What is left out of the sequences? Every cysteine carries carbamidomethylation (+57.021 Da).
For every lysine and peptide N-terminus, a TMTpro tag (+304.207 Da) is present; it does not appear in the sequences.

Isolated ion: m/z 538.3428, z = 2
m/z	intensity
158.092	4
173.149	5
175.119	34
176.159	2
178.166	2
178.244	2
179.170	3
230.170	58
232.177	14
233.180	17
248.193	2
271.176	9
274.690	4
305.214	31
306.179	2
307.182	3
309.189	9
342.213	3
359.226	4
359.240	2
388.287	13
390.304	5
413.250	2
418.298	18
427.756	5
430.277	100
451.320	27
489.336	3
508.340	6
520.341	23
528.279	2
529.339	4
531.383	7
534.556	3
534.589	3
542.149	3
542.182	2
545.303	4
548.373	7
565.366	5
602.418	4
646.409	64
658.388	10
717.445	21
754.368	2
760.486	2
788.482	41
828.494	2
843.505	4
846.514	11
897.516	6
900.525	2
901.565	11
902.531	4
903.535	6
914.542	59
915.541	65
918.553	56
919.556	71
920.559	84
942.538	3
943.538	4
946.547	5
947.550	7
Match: IIDAALR (prob. 99%)
Precursor error: -1.1 ppm
Matched intensity: 38%
Cleavages seen: 6 of 6
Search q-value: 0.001
Taxon: Homo sapiens
Precursor neutral mass: 1074.671 Da
Order taken from the database: none
Annotation:
158.092	4	y1-17
173.149	5	unassigned
175.119	34	y1
176.159	2	unassigned
178.166	2	unassigned
178.244	2	unassigned
179.170	3	unassigned
230.170	58	unassigned
232.177	14	unassigned
233.180	17	unassigned
248.193	2	unassigned
271.176	9	y2-17
274.690	4	unassigned
305.214	31	cleaved tag
306.179	2	unassigned
307.182	3	unassigned
309.189	9	unassigned
342.213	3	y3-17
359.226	4	unassigned
359.240	2	y3
388.287	13	unassigned
390.304	5	a1
413.250	2	y4-17
418.298	18	b1
427.756	5	unassigned
430.277	100	y4
451.320	27	unassigned
489.336	3	unassigned
508.340	6	unassigned
520.341	23	unassigned
528.279	2	y5-17
529.339	4	precursor-18^2+
531.383	7	b2
534.556	3	unassigned
534.589	3	unassigned
542.149	3	unassigned
542.182	2	unassigned
545.303	4	y5
548.373	7	unassigned
565.366	5	unassigned
602.418	4	unassigned
646.409	64	b3
658.388	10	y6
717.445	21	b4
754.368	2	unassigned
760.486	2	a5
788.482	41	b5
828.494	2	unassigned
843.505	4	unassigned
846.514	11	unassigned
897.516	6	unassigned
900.525	2	unassigned
901.565	11	b6
902.531	4	unassigned
903.535	6	unassigned
914.542	59	unassigned
915.541	65	unassigned
918.553	56	unassigned
919.556	71	unassigned
920.559	84	unassigned
942.538	3	unassigned
943.538	4	unassigned
946.547	5	unassigned
947.550	7	unassigned

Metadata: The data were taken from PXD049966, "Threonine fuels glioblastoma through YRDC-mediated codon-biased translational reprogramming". Organism: Homo sapiens. Sample conditions: strain: GSC456; material: glioblastoma stem cells; health: glioblastoma; fraction: 04. enzyme=trypsin. How were the spectra acquired? On Orbitrap Fusion Lumos, using HCD.